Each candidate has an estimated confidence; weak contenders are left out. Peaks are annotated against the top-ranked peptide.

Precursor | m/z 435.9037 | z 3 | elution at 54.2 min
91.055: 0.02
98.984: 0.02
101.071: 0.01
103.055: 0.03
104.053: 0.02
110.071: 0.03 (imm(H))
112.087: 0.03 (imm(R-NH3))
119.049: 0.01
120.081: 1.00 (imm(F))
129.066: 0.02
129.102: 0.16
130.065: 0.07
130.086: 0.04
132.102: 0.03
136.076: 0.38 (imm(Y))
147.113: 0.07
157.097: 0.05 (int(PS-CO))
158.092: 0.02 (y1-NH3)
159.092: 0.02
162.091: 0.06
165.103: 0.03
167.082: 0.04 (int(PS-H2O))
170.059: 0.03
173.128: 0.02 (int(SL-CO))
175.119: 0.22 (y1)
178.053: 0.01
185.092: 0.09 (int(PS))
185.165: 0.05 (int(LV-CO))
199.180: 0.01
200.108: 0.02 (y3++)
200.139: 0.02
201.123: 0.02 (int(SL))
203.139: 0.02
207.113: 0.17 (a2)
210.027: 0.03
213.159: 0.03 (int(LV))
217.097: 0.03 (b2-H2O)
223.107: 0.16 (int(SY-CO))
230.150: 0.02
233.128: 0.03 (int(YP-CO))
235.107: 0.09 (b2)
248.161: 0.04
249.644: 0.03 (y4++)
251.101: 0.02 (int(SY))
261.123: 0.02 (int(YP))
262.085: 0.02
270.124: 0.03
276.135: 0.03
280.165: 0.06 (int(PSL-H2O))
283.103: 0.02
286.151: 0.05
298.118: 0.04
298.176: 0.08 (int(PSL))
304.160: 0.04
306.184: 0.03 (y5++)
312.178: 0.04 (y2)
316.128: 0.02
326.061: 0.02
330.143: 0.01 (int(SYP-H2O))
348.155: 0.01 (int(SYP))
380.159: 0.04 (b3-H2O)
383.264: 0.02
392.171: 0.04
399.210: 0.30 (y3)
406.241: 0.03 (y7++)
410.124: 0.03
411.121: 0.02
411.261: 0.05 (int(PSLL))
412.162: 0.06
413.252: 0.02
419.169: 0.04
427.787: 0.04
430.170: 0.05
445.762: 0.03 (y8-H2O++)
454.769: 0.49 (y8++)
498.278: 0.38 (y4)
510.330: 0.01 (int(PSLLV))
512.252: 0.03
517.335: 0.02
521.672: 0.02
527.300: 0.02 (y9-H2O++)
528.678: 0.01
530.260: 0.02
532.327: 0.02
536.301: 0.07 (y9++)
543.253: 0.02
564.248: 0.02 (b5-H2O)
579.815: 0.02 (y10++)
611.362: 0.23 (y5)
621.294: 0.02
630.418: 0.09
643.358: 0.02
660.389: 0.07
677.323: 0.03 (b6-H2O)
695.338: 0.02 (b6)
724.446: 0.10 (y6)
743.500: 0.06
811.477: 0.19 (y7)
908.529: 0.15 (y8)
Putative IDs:
1) FSYPSLLVSHR [99%]
Formula: C61H92N16O16
Monoisotopic mass: 1304.6877 Da
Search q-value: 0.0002
From protein: Zinc finger protein 689 (ZNF689, Q96CS4)
Organism: Homo sapiens
Measured neutral mass: 1304.689 Da
Residues whose order the peaks leave open: none

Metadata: Taxonomy: Homo sapiens. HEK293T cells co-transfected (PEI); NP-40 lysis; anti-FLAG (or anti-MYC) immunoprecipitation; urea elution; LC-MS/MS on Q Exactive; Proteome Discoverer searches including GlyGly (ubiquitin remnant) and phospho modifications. The sample: strain: HEK293T; material: cells; genotype: FLAG-KAP1 overexpression. Protease used: trypsin. Instrument: Q Exactive (fragmentation by HCD).